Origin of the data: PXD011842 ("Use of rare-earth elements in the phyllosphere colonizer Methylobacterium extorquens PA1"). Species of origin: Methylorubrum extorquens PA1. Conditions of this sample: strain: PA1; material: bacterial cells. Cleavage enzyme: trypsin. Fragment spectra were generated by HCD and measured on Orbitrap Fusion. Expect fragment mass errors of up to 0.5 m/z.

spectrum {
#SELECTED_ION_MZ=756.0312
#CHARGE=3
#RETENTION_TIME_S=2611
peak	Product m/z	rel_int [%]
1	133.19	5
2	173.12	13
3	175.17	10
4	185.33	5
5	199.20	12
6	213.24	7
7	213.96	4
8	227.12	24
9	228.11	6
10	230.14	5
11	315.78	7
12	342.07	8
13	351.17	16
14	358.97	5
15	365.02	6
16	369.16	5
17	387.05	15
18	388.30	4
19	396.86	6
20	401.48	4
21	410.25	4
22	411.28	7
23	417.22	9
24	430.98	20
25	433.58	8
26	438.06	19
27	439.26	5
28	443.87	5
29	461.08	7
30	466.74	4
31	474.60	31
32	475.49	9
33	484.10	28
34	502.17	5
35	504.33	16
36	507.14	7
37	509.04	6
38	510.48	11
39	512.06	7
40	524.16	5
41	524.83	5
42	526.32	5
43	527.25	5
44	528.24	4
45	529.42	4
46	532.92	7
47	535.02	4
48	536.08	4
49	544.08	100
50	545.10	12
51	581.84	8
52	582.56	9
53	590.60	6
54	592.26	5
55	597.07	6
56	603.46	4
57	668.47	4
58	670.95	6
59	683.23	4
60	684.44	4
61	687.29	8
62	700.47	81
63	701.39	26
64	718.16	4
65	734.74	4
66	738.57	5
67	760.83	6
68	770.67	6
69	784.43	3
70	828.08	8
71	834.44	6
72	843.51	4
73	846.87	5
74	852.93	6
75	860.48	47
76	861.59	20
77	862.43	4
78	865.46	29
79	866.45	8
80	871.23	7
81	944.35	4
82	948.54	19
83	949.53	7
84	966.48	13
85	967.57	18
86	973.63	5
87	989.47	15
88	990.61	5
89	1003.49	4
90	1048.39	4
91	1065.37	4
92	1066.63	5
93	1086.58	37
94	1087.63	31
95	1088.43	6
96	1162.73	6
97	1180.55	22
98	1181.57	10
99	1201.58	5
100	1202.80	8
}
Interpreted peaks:
| m/z | ion |
|---|---|
| 175.17 | y1 |
| 230.14 | b2 |
| 417.22 | y3 |
| 430.98 | y7++ |
| 484.10 | b10++ |
| 504.33 | y4 |
| 544.08 | y9++ |
| 603.46 | y5 |
| 700.47 | y6 |
| 860.48 | y7 |
| 861.59 | y7 13C |
| 865.46 | b9 |
| 948.54 | b10-H2O |
| 949.53 | b10-H2O 13C |
| 966.48 | b10 |
| 989.47 | y8 |
| 990.61 | y8 13C |
| 1086.58 | y9 |
| 1087.63 | y9 13C |
| 1180.55 | b12 |
| 1181.57 | b12 13C |
| 1201.58 | y10 |
Possible sequences:
1. TQAHPTTGATVDPEC[Carbamidomethyl]PVSLER | firm
Molecular formula: C94H152N28O35S | Monoisotopic mass: 2265.0696 Da | Matched intensity: 49% | Cleavages seen: 12 of 20 | Precursor neutral mass: 2265.072 Da | Order not shown by the fragments: T1-Q2, A3-A9, L19-E20